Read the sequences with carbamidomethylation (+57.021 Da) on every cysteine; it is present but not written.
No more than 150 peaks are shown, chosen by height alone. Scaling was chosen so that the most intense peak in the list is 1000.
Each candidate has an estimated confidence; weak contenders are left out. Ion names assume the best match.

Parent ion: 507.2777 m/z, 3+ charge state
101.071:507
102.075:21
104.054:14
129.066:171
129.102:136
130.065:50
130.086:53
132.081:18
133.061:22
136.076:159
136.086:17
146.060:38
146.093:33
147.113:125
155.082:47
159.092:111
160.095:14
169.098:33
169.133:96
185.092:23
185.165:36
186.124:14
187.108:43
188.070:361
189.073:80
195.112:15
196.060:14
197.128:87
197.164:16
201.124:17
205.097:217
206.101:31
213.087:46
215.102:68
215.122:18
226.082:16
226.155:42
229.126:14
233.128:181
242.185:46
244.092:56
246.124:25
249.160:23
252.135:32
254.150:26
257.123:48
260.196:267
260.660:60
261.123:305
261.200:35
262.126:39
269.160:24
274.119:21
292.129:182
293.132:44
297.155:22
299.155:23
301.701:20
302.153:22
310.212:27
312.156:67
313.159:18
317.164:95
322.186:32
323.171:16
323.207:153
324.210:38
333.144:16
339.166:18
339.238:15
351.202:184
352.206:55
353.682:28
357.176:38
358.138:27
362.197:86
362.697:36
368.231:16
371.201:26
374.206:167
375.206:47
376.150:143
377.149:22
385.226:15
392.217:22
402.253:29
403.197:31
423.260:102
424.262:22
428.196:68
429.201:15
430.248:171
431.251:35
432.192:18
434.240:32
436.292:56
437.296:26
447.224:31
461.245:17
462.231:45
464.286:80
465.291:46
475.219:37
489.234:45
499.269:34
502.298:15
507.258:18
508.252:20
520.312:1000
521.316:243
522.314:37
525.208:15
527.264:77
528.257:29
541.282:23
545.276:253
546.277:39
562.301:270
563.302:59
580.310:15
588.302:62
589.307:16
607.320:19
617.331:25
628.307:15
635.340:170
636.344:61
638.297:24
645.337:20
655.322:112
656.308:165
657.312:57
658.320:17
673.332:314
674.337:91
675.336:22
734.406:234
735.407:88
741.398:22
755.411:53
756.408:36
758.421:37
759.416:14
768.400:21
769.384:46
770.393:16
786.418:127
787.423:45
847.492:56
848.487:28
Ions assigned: 147.113: y1; 260.196: y2; 423.260: y3; 520.312: y4; 260.660: y4^2; 635.340: y5; 734.406: y6; 847.492: y7; 186.124: b2; 317.164: b3; 430.248: b4; 545.276: b5; 673.332: b6; 786.418: b7; 129.102: y1-H2O; 130.086: y1-NH3; 242.185: y2-H2O; 617.331: y5-H2O; 169.098: b2-NH3; 299.155: b3-H2O; 527.264: b5-H2O; 655.322: b6-H2O; 656.308: b6-NH3; 768.400: b7-H2O; 769.384: b7-NH3; 434.240: b8-H2O^2; 402.253: a4; 645.337: a6; 758.421: a7; 185.092: int. DP-CO; 187.108: int. VD-CO; 213.087: int. DP; 215.102: int. VD; 233.128: int. PY-CO; 244.092: int. DQ; 261.123: int. PY; 302.153: int. GML; 312.156: int. VDP; 357.176: int. LDQ; 374.206: int. PYL; 376.150: int. DPY; 475.219: int. VDPY; 489.234: int. DPYL; 101.071: imm. Q; 104.054: imm. M; 136.076: imm. Y; 102.075: imm. Q 13C; 261.200: y2 13C; 262.126: int. PY 13C; 313.159: int. VDP 13C; 375.206: int. PYL 13C; 377.149: int. DPY 13C; 424.262: y3 13C; 431.251: b4 13C; 521.316: y4 13C; 546.277: b5 13C; 636.344: y5 13C; 657.312: b6-NH3 13C; 658.320: b6-NH3 13C2; 674.337: b6 13C; 675.336: b6 13C2; 735.407: y6 13C; 770.393: b7-NH3 13C; 787.423: b7 13C
Proposed peptide: KGMLDQIVDPYLK (confidence 99%)
Elemental formula: C69H114N16O20S
Precursor mass error: -0.2 ppm
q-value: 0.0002
Neutral mass: 1518.811 Da
Residues whose order the peaks leave open: K1-G2

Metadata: The enzyme used for digestion was trypsin. Acquisition details: instrument Q Exactive HF, fragmentation HCD.